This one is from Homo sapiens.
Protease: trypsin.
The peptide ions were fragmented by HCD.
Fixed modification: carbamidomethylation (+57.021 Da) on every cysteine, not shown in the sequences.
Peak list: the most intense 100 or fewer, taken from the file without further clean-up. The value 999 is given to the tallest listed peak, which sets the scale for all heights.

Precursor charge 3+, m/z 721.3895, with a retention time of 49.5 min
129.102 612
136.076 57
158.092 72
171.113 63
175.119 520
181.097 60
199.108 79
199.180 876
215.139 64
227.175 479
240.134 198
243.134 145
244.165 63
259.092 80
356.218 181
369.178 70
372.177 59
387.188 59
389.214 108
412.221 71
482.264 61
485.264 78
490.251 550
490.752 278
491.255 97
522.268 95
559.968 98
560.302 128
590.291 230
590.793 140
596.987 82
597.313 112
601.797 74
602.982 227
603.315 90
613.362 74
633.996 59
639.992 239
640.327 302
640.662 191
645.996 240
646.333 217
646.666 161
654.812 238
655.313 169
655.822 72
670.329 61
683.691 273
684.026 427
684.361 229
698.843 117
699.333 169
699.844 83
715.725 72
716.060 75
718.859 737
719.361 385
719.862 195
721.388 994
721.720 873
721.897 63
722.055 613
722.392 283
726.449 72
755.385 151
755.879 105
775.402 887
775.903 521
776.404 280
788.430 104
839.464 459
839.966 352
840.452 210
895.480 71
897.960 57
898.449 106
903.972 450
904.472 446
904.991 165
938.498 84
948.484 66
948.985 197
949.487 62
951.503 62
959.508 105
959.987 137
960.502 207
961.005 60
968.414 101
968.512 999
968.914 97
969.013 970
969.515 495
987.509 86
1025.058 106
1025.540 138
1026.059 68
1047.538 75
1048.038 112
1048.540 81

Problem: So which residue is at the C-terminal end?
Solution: Arginine (R)

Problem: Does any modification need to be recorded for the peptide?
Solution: No.

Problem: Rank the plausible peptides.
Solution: LLEEKLKEAETRAEFAER
Estimated confidence: confident, 99%

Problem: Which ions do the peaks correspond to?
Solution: 175.119 = y(1) | 522.268 = y(4) | 490.251 = y(8) 2+ | 590.291 = y(10) 2+ | 654.812 = y(11) 2+ | 718.859 = y(12) 2+ | 775.402 = y(13) 2+ | 903.972 = y(15) 2+ | 602.982 = y(15) 3+ | 645.996 = y(16) 3+ | 683.691 = y(17) 3+ | 227.175 = b(2) | 356.218 = b(3) | 485.264 = b(4) | 158.092 = y(1)-NH3 | 959.987 = y(16)-NH3 2+ | 199.180 = a(2) | 721.388 = precursor 3+ | 215.139 = int. LE-CO | 243.134 = int. LE | 259.092 = int. EE | 369.178 = int. EEK-H2O | 372.177 = int. LEE | 387.188 = int. EEK | 490.752 = y(8) 2+ M+1 | 491.255 = y(8) 2+ M+2 | 590.793 = y(10) 2+ M+1 | 603.315 = y(15) 3+ M+1 | 646.333 = y(16) 3+ M+1 | 646.666 = y(16) 3+ M+2 | 655.313 = y(11) 2+ M+1 | 684.026 = y(17) 3+ M+1 | 684.361 = y(17) 3+ M+2 | 719.361 = y(12) 2+ M+1 | 719.862 = y(12) 2+ M+2 | 721.720 = precursor 3+ M+1 | 722.055 = precursor 3+ M+2 | 722.392 = precursor 3+ M+3 | 775.903 = y(13) 2+ M+1 | 776.404 = y(13) 2+ M+2 | 904.472 = y(15) 2+ M+1